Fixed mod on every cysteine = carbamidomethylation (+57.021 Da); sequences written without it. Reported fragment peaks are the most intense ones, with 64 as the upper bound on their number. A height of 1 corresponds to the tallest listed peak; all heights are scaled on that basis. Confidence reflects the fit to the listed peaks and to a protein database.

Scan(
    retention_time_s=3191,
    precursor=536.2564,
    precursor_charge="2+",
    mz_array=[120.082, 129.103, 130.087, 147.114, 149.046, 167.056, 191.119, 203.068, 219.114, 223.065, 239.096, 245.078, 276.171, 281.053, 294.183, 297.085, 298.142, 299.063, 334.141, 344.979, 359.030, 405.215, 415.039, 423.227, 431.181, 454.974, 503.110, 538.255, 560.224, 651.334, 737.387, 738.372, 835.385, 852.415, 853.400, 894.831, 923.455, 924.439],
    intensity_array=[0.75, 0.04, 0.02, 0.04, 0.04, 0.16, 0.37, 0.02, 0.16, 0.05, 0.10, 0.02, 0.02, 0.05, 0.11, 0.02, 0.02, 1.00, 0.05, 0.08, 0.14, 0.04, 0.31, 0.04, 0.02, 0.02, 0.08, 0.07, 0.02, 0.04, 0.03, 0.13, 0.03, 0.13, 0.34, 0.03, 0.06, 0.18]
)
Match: FADSLN(+0.98)EFK
Estimated confidence: confident
Theoretical neutral mass: 1070.4920 Da | Precursor mass error: +5.8 ppm | Share of listed intensity explained: 52% | Backbone bonds with an ion: 8 of 8 | Organism: Homo sapiens | Precursor neutral mass: 1070.498 Da
Peak assignments:
  120.082 immonium F
  129.103 y_1-H2O
  130.087 y_1-NH3
  147.114 y_1
  191.119 a_2
  203.068 int(DS)
  219.114 b_2
  245.078 int(N(+0.98)E)
  276.171 y_2-H2O
  294.183 y_2
  334.141 b_3
  405.215 y_3-H2O
  423.227 y_3
  431.181 int(DSLN(+0.98))
  538.255 y_4
  651.334 y_5
  738.372 y_6
  835.385 y_7-H2O
  853.400 y_7
  924.439 y_8

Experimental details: Sample: Homo sapiens. Enzyme used for proteolysis: trypsin. Fragmentation was done with HCD.